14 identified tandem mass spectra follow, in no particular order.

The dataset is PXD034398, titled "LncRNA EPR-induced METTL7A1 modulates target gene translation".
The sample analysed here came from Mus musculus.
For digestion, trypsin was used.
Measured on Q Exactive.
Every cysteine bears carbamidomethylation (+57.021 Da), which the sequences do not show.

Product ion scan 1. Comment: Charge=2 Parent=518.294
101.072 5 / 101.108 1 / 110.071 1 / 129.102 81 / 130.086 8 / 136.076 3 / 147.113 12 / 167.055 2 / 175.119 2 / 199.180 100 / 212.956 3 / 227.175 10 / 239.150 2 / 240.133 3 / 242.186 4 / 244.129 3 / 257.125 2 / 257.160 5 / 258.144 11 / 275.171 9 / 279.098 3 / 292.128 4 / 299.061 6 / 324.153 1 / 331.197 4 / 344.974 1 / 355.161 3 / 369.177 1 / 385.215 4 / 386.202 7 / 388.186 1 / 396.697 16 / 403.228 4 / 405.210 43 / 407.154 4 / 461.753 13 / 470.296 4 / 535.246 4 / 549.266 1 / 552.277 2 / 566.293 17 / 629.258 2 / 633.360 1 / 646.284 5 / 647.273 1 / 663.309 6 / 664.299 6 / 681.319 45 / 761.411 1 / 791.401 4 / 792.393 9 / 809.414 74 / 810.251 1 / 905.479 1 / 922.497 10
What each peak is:
ion	m/z
y1 +K	147.113
y2 +Q	275.171
y3 +Q	403.228
y4 +Y	566.293
y5 +D	681.319
y6 +K	809.414
y6++	405.210
y7 +I	922.497
y7++	461.753
b2 +LI	227.175
b4 +KD	470.296
b5 +Y	633.360
b6 +Q	761.411
y1-H2O	129.102
y1-NH3	130.086
y2-H2O	257.160
y2-NH3	258.144
y3-NH3	386.202
y4-NH3	549.266
y5-H2O	663.309
y5-NH3	664.299
y6-H2O	791.401
y6-NH3	792.393
y6-NH3++	396.697
y7-NH3	905.479
a2	199.180
IK internal	242.186
KD internal	244.129
QQ internal	257.125
DY internal	279.098
YQ internal	292.128
DYQ internal	407.154
Q immonium	101.072
K immonium	101.108
Y immonium	136.076
Peptide candidates:
* LIKDYQQK, 0.99
Bond coverage: 7 of 7
Organism: Mus musculus

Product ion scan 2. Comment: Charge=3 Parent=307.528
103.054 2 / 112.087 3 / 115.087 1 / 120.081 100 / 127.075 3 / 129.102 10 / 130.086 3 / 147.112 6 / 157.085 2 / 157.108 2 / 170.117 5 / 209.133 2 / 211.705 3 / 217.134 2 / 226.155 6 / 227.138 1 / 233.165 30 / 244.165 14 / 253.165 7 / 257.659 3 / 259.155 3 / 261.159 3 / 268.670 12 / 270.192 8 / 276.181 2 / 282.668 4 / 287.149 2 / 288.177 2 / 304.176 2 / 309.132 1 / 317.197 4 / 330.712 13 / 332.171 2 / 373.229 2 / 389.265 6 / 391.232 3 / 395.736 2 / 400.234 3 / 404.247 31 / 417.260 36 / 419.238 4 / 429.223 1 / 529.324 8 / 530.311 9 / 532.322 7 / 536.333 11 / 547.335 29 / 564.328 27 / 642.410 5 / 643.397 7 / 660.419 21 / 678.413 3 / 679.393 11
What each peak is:
ion	m/z
y1 +K	147.112
y2 +P	244.165
y3 +F	391.232
y4 +R	547.335
y5 +I	660.419
y5++	330.712
y6++ +F	404.247
b2 +IF	261.159
y1-H2O	129.102
y1-NH3	130.086
y2-H2O	226.155
y2-NH3	227.138
y4-H2O	529.324
y4-NH3	530.311
y5-NH3	643.397
y6-NH3++	395.736
a2	233.165
IR internal	270.192
RF-CO internal	276.181
RF internal	304.176
FIR internal	417.260
FIRF internal	564.328
R-NH3 immonium	112.087
F immonium	120.081
Peptide candidates:
* IFIRFPK, 0.99
Bond coverage: 6 of 6
Organism: Mus musculus

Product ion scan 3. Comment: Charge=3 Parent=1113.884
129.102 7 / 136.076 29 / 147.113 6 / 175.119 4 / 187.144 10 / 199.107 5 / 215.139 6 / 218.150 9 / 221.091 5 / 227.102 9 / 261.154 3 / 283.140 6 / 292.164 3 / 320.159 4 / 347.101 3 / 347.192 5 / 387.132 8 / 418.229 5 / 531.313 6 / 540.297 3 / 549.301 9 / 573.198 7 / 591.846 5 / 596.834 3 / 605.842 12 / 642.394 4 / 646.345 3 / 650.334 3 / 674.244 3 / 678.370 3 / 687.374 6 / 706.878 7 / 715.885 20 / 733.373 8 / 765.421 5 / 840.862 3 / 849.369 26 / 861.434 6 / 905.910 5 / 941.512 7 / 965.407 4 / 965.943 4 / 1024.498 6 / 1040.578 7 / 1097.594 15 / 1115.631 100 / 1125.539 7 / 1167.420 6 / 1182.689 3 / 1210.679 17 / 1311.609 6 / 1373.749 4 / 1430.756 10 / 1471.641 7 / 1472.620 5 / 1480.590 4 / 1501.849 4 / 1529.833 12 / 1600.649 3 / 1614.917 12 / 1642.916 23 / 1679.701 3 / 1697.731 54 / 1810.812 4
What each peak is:
ion	m/z
y1 +K	147.113
y2 +A	218.150
y3 +E	347.192
y4 +A	418.229
y5 +L	531.313
y6 +D	646.345
y7 +S	733.373
y8 +Q	861.434
y9 +Y	1024.498
y10 +T	1125.539
y12 +GE	1311.609
y13 +C	1471.641
y15 +PE	1697.731
y15++	849.369
y16 +I	1810.812
y16++	905.910
b2 +TL	215.139
b6	642.394
b9 +SPD	941.512
b10 +V	1040.578
b11 +G	1097.594
b11++	549.301
b12 +L	1210.679
b12++	605.842
b13 +Y	1373.749
b13++	687.374
b14 +G	1430.756
b14++	715.885
b15 +V	1529.833
b15++	765.421
b16 +I	1642.916
y1-H2O	129.102
y15-NH3++	840.862
b11-H2O++	540.297
b12-H2O++	596.834
b13-H2O++	678.370
b14-H2O++	706.878
a2	187.144
a12	1182.689
a16	1614.917
PE-CO internal	199.107
YG internal	221.091
PE internal	227.102
YGV internal	320.159
ECG internal	347.101
PEC internal	387.132
PECGE internal	573.198
PECGET internal	674.244
Y immonium	136.076
Peptide candidates:
* TLSALRSPDVGLYGVIPECGETYQSDLAEAK, 0.99
Bond coverage: 22 of 30
Organism: Mus musculus

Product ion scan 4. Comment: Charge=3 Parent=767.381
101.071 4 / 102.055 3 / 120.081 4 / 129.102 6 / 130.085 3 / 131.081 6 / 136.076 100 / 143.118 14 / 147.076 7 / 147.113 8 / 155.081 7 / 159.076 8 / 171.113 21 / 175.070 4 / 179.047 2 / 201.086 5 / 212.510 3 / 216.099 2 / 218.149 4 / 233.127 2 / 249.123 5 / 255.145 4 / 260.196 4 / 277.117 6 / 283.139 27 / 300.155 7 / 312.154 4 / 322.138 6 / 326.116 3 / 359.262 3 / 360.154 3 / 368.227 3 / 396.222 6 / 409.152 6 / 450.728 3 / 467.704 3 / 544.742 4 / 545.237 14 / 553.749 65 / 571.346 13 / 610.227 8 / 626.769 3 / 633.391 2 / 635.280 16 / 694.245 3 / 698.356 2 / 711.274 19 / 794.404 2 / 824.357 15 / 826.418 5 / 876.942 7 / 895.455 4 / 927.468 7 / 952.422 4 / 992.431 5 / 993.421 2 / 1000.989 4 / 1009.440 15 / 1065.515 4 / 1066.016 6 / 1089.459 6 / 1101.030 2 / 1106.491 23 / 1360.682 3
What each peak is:
ion	m/z
y1 +K	147.113
y2 +A	218.149
y6	633.391
y14++	826.418
y15++ +T	876.942
y16++ +T	927.468
y17++ +F	1000.989
y18++ +E	1065.515
y19++ +A	1101.030
b2 +VA	171.113
b3 +E	300.155
y1-H2O	129.102
y1-NH3	130.085
y16-CH4SO++	895.455
a2	143.118
E immonium	102.055
F immonium	120.081
y18++ isotope	1066.016
Peptide candidates:
* VAEFTTNLM(+15.99)EEEEKSKSLAK, 0.90
Bond coverage: 9 of 19
Organism: Mus musculus

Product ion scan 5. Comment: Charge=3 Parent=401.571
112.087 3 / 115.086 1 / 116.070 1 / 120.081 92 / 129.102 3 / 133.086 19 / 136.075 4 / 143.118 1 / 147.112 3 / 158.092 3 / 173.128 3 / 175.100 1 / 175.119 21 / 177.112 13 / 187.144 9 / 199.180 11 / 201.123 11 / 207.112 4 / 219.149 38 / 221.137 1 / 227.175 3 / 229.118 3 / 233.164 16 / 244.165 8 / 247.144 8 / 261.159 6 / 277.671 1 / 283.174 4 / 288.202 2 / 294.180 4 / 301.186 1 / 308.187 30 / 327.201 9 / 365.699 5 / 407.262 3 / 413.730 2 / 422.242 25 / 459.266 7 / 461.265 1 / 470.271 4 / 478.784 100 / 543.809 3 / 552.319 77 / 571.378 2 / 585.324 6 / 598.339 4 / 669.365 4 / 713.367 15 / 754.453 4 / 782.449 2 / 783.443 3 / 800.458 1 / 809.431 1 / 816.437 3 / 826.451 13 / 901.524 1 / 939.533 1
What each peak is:
ion	m/z
y1 +R	175.119
y2 +I	288.202
y4 +GN	459.266
y5++ +R	308.187
y6++ +D	365.699
y7++ +L	422.242
y8++ +L	478.784
y9++ +F	552.319
b2 +VF	247.144
y1-NH3	158.092
y5-NH3	598.339
y6-NH3	713.367
y7-NH3	826.451
y7-NH3++	413.730
y8-NH3	939.533
y8-NH3++	470.271
y9-NH3++	543.809
b7-H2O	783.443
a2	219.149
LL-CO internal	199.180
LD-CO internal	201.123
LL internal	227.175
LD internal	229.118
FL-CO internal	233.164
FL internal	261.159
R-NH3 immonium	112.087
F immonium	120.081
Peptide candidates:
* VFLLDRGNIR, 0.99
Bond coverage: 8 of 9
Organism: Mus musculus

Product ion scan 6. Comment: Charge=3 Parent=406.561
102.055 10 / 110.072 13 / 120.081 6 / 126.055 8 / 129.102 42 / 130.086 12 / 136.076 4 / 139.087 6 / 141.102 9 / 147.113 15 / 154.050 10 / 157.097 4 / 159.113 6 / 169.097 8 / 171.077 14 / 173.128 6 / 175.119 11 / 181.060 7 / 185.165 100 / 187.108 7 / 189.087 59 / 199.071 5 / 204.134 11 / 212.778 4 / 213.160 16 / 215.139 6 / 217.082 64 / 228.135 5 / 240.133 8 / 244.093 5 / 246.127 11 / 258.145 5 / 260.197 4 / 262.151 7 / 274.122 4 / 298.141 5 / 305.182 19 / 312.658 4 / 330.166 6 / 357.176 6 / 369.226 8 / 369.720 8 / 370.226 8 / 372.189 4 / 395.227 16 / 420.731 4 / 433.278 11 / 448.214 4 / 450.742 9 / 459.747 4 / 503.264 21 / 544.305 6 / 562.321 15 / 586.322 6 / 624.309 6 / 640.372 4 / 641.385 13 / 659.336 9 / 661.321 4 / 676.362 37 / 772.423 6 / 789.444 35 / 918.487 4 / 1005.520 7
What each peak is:
ion	m/z
y1 +K	147.113
y2 +G	204.134
y3 +T	305.182
y4 +K	433.278
y5 +E	562.321
y6 +N	676.362
y7 +L	789.444
y7++	395.227
y8 +E	918.487
y8++	459.747
y9 +S	1005.520
y9++	503.264
b2 +LV	213.160
y1-H2O	129.102
y1-NH3	130.086
y2-NH3	187.108
y5-H2O	544.305
y6-NH3	659.336
y7-NH3	772.423
y8-H2O++	450.742
a2	185.165
SE-CO internal	189.087
SE-H2O internal	199.071
SE internal	217.082
LN internal	228.135
EK-H2O internal	240.133
NE internal	244.093
EK internal	258.145
SEL internal	330.166
ELN internal	357.176
NEK internal	372.189
E immonium	102.055
Peptide candidates:
* LVSELNEKTGK, 0.99
Bond coverage: 9 of 10
Organism: Mus musculus

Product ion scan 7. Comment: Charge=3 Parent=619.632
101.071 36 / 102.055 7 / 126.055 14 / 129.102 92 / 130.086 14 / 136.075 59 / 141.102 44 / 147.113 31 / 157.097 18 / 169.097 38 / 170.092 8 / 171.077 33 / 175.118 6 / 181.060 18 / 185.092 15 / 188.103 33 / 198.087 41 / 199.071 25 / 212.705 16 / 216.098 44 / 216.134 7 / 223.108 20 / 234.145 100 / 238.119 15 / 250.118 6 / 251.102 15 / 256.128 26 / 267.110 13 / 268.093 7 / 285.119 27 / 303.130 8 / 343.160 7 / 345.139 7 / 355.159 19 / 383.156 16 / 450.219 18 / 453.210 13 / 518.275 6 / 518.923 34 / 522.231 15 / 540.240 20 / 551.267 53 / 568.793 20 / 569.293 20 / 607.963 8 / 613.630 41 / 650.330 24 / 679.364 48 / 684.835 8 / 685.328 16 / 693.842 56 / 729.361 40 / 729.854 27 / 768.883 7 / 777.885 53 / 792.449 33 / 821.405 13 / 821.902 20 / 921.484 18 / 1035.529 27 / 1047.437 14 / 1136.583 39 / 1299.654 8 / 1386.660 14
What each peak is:
ion	m/z
y1 +K	147.113
y2 +S	234.145
y4 +SE	450.219
y5 +T	551.267
y6 +K	679.364
y7 +L	792.449
y8 +E	921.484
y9 +N	1035.529
y9++	518.275
y10 +T	1136.583
y10++	568.793
y11 +Y	1299.654
y11++	650.330
y12 +S	1386.660
y12++	693.842
y13++ +A	729.361
y14++ +P	777.885
y14+++	518.923
y15++ +S	821.405
b2 +QS	216.098
b3 +S	303.130
y1-H2O	129.102
y1-NH3	130.086
y2-H2O	216.134
y12-H2O++	684.835
y12-NH3++	685.328
y14-H2O++	768.883
b2-H2O	198.087
b2-NH3	199.071
b3-H2O	285.119
b4-NH3	383.156
b5-H2O	453.210
b6-H2O	540.240
b10-H2O	1047.437
a1	101.071
a2	188.103
p-H2O+++	613.630
PA-CO internal	141.102
SP-CO internal	157.097
PA internal	169.097
SP internal	185.092
SY-CO internal	223.108
SPA-H2O internal	238.119
SY internal	251.102
SPA internal	256.128
SSPA internal	343.160
TNE internal	345.139
E immonium	102.055
Y immonium	136.075
y10++ isotope	569.293
y15++ isotope	821.902
Peptide candidates:
* QSSPASYTNELKTSESK, 0.99
Bond coverage: 14 of 16
Organism: Mus musculus

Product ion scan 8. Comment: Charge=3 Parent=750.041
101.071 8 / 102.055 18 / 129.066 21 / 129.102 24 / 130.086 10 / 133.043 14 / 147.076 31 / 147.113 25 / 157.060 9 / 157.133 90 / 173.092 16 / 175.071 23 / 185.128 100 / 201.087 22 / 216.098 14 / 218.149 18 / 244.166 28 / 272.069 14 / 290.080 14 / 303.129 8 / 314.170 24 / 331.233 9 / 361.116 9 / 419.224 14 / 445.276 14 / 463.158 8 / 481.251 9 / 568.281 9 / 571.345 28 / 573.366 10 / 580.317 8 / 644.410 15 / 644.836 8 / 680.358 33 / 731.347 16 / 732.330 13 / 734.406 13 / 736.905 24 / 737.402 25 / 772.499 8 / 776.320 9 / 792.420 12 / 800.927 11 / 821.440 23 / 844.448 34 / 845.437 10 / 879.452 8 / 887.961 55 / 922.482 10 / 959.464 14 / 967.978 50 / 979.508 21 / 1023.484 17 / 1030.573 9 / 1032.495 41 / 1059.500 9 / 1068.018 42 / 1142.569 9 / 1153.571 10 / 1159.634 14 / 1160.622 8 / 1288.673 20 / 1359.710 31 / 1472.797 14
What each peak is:
ion	m/z
y1 +K	147.113
y2 +A	218.149
y3 +L	331.233
y4 +N	445.276
y5 +K	573.366
y6 +A	644.410
y7 +K	772.499
y9 +EE	1030.573
y10 +E	1159.634
y10++	580.317
y11 +E	1288.673
y11++	644.836
y12 +A	1359.710
y12++	680.358
y13 +L	1472.797
y13++	736.905
y14++ +Q	800.927
y15++ +S	844.448
y16++ +S	887.961
y17++ +C	967.978
y18++ +E	1032.495
y19++ +A	1068.018
b2 +IA	185.128
b3 +E	314.170
b7	776.320
y1-H2O	129.102
y1-NH3	130.086
y14-NH3++	792.420
y16-NH3++	879.452
y18-H2O++	1023.484
y19-NH3++	1059.500
a2	157.133
SS-CO internal	147.076
SS-H2O internal	157.060
AE-CO internal	173.092
SS internal	175.071
AE internal	201.087
SQ internal	216.098
EC-H2O internal	272.069
EC internal	290.080
SSQ internal	303.129
AEC internal	361.116
CSSQ internal	463.158
Q immonium	101.071
E immonium	102.055
C(cam) immonium	133.043
y13++ isotope	737.402
Peptide candidates:
* IAECSSQLAEEEEKAKNLAK, 0.99
Bond coverage: 18 of 19
Organism: Mus musculus

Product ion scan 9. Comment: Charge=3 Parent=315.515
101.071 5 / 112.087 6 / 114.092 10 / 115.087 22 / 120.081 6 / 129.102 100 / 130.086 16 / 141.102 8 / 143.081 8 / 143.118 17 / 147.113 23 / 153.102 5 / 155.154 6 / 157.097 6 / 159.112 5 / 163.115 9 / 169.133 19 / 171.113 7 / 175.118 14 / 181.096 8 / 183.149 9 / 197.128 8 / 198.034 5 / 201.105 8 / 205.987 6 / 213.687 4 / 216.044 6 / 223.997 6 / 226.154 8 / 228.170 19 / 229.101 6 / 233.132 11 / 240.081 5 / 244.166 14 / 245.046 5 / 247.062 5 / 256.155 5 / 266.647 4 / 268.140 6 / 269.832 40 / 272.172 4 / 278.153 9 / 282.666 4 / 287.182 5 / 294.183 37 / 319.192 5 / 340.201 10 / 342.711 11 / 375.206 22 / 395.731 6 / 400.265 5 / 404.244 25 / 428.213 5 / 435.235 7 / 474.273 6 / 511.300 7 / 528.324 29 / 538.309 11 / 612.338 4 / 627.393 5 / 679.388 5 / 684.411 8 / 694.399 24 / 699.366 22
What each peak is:
ion	m/z
y1 +K	147.113
y2 +P	244.166
y3 +R	400.265
y4 +Q	528.324
y5 +V	627.393
y6 +G	684.411
y6++	342.711
y1-H2O	129.102
y1-NH3	130.086
y2-H2O	226.154
y4-NH3	511.300
y4-NH3++	256.155
b2-CH4SO	197.128
a2	233.132
p-CH4SO+++	294.183
Q immonium	101.071
R-NH3 immonium	112.087
Peptide candidates:
* M(+15.99)LGVQRPK, 0.99
Bond coverage: 6 of 7
Organism: Mus musculus

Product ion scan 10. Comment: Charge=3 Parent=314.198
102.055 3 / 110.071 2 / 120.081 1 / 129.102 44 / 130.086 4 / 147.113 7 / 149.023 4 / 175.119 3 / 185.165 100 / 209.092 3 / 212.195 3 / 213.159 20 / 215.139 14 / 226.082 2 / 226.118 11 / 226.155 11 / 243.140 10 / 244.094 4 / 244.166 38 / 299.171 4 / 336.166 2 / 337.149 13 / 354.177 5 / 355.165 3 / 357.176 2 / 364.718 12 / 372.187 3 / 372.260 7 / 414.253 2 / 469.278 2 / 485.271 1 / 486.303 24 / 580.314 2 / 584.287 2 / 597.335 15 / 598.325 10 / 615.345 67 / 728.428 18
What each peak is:
ion	m/z
y1 +K	147.113
y2 +P	244.166
y3 +K	372.260
y4 +N	486.303
y5 +E	615.345
y6 +I	728.428
y6++	364.718
y7++ +V	414.253
b2 +IV	213.159
y1-H2O	129.102
y1-NH3	130.086
y2-H2O	226.155
y4-NH3	469.278
y5-H2O	597.335
y5-H2O++	299.171
a2	185.165
EN-H2O internal	226.082
EN internal	244.094
ENK-H2O internal	354.177
IEN internal	357.176
ENK internal	372.187
IENK internal	485.271
E immonium	102.055
Peptide candidates:
* IVIENKPK, 0.99
Bond coverage: 7 of 7
Organism: Mus musculus

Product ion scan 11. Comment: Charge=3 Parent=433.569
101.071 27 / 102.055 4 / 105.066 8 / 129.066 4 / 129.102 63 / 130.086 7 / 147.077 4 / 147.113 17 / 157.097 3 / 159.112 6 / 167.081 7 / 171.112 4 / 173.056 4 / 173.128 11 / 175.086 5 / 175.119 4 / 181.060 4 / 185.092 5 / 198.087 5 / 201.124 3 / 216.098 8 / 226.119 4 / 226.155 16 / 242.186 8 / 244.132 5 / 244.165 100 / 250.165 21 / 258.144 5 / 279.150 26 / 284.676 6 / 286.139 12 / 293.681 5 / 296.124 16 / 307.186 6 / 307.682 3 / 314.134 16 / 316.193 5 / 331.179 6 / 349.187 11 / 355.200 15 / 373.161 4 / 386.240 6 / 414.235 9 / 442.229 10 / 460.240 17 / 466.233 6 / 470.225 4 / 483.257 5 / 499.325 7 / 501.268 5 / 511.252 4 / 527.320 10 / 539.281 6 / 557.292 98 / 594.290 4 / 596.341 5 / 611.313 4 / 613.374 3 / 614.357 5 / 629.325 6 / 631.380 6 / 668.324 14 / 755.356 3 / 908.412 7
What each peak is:
ion	m/z
y1 +K	147.113
y2 +P	244.165
y4 +SE	460.240
y5 +P	557.292
y5++	279.150
b2 +LK	242.186
b4 +DG	414.235
b5 +L	527.320
b6 +S	614.357
b6++	307.682
y1-H2O	129.102
y1-NH3	130.086
y2-H2O	226.155
y3-H2O	355.200
y4-H2O	442.229
y5-H2O	539.281
y6-NH3	668.324
y7-NH3	755.356
b6-H2O	596.341
a4	386.240
a5	499.325
PS-CO internal	157.097
PS-H2O internal	167.081
GL internal	171.112
DG internal	173.056
LS-CO internal	173.128
PS internal	185.092
SQ-H2O internal	198.087
LS internal	201.124
SQ internal	216.098
QP internal	226.119
GLS internal	258.144
DGL internal	286.139
PSE-H2O internal	296.124
PSE internal	314.134
Q immonium	101.071
E immonium	102.055
Peptide candidates:
* LKDGLSQPSEPK, 0.99
Bond coverage: 8 of 11
Organism: Mus musculus

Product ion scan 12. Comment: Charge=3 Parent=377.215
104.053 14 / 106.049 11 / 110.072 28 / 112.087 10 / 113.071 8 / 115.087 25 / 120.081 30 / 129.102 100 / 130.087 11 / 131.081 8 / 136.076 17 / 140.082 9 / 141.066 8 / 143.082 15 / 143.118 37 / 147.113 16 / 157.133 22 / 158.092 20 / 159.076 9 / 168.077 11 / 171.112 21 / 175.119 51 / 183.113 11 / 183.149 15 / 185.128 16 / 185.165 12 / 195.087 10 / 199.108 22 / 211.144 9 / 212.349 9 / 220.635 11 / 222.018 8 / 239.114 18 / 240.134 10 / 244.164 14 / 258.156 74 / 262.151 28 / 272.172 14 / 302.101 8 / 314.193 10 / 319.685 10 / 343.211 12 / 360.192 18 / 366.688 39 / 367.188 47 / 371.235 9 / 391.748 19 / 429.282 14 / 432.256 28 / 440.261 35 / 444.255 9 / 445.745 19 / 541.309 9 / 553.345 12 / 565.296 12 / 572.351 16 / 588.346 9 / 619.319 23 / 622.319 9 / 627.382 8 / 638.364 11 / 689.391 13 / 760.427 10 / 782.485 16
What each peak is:
ion	m/z
y1 +R	175.119
y5	588.346
y6 +T	689.391
y7 +A	760.427
b2 +AA	143.082
y1-NH3	158.092
a2	115.087
R-NH3 immonium	112.087
Peptide candidates:
* AALNATDAVKR, 0.90
Bond coverage: 5 of 10
Organism: Mus musculus

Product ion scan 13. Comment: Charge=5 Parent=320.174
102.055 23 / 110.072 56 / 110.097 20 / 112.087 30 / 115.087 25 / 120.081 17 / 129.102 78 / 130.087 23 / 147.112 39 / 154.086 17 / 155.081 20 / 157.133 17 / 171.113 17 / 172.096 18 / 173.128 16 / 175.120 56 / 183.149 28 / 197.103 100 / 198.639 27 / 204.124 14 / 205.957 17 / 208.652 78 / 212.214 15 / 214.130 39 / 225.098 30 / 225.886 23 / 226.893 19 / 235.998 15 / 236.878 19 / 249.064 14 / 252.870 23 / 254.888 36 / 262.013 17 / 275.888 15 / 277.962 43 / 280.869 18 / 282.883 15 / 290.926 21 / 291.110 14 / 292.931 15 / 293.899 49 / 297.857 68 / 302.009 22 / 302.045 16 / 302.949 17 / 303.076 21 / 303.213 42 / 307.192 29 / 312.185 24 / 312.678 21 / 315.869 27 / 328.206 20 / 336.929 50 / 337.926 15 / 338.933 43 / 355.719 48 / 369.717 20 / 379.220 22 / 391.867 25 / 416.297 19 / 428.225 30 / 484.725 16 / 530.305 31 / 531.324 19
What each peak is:
ion	m/z
y1 +R	175.120
y2 +K	303.213
y3 +L	416.297
y3++	208.652
y4 +D	531.324
y10+++	391.867
b2 +GR	214.130
b2-NH3	197.103
b4-NH3++	204.124
E immonium	102.055
H immonium	110.072
R-NH3 immonium	112.087
Peptide candidates:
* GRPISHSTTEDLKR, 0.90
Bond coverage: 6 of 13
Organism: Mus musculus

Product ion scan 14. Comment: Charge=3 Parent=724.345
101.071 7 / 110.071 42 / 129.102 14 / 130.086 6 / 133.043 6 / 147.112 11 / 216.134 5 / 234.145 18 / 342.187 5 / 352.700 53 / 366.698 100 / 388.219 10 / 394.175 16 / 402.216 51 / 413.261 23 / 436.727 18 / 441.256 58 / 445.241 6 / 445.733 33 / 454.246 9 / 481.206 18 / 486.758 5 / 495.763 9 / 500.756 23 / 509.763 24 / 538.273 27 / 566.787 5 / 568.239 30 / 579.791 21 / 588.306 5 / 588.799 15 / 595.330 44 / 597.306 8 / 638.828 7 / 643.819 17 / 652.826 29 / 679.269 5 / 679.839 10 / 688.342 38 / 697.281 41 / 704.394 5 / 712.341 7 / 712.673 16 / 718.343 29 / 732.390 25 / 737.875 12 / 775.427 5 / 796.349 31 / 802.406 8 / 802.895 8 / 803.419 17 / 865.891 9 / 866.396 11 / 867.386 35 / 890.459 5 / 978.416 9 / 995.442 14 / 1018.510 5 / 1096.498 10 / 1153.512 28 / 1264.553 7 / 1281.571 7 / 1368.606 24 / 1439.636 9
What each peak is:
ion	m/z
y1 +K	147.112
y2 +S	234.145
y3 +C	394.175
y4 +S	481.206
y5 +S	568.239
y6 +E	697.281
y7 +V	796.349
y8 +A	867.386
y9 +Q	995.442
y10 +T	1096.498
y11 +G	1153.512
y12 +Q	1281.571
y13 +S	1368.606
y14 +A	1439.636
y17++ +PGH	865.891
b3 +RGQ	342.187
b4 +V	441.256
b6 +PG	595.330
b7 +H	732.390
b7++	366.698
b8 +A	803.419
b8++	402.216
b9 +S	890.459
b9++	445.733
b10 +Q	1018.510
b10++	509.763
b11++ +G	538.273
b12++ +T	588.799
b13++ +Q	652.826
b14++ +A	688.342
b15++ +V	737.875
b16++ +E	802.406
y1-H2O	129.102
y1-NH3	130.086
y2-H2O	216.134
y6-H2O	679.269
y9-NH3	978.416
y12-NH3	1264.553
b9-H2O++	436.727
b10-H2O++	500.756
b12-H2O++	579.791
b13-H2O++	643.819
a4	413.261
a7	704.394
a8	775.427
p-H2O+++	718.343
Q immonium	101.071
H immonium	110.071
C(cam) immonium	133.043
y17++ isotope	866.396
Peptide candidates:
* RGQVPGHASQGTQAVESSCSK, 0.99
Bond coverage: 17 of 20